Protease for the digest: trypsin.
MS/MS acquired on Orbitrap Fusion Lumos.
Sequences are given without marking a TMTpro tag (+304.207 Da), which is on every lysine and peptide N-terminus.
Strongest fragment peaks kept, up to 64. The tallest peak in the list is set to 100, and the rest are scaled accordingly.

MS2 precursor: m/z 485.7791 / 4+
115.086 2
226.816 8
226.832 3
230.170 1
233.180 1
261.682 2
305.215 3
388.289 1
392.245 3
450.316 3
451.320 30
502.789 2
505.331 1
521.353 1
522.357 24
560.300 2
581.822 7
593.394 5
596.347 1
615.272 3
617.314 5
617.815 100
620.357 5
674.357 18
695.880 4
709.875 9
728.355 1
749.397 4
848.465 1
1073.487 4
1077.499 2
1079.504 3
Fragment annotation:
451.320,y_1+
522.357,y_2+
261.682,y_2++
593.394,y_3+
392.245,b_1+
505.331,b_2+
620.357,b_3+
749.397,b_4+
848.465,b_5+
502.789,b_6++
560.300,b_7++
617.815,b_8++
674.357,b_9++
709.875,b_10++
305.215,whole tag
Sequences that fit:
1. SLDEVRDDIAAK: almost certain
Modifications: only the fixed ones; Molecular formula: C71[13C]14H144N18[15N]4O28; Precursor error: +0.1 ppm; Matched intensity: 80%; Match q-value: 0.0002